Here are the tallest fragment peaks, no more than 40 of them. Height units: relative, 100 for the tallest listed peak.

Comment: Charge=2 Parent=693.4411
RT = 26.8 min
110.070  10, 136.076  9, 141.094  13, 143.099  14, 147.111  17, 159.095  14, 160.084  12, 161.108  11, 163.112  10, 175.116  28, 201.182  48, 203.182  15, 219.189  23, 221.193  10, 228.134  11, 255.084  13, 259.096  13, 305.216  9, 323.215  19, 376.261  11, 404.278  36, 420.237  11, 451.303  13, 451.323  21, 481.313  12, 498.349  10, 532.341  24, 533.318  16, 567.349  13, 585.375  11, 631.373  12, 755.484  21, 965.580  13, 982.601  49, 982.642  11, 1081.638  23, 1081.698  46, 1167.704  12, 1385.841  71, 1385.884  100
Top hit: [+304.2054]-VQVVASPLIR - very strong, 99%
Monoisotopic mass: 1384.8709 Da; Precursor error: -2.3 ppm; Bonds covered: 6 of 9; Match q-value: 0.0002; Protein match: PsbP C-terminal domain-containing protein (Ahy_A10g047382, A0A445B2D4); Location: 143-152; Protein's organism: Arachis hypogaea; Stretches of unproven order: V4-A5, P7-I9
Fragment matches: 175.116 y(1), 305.216 intact tag, 404.278 b(1), 481.313 y(4)-NH3, 498.349 y(4), 532.341 b(2), 585.375 y(5), 755.484 y(7), 965.580 y(9)-NH3, 982.601 y(9), 1081.638 b(8)-NH3, 1385.884 p

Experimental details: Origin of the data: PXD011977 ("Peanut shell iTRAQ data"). Organism(s): Arachis hypogaea. The sample: run type: fraction series; material: shell; extract: high-pH reversed-phase peptide fraction; itraq channels: mixed treatment conditions. The enzyme used for digestion was trypsin. Which instrument? TripleTOF 5600.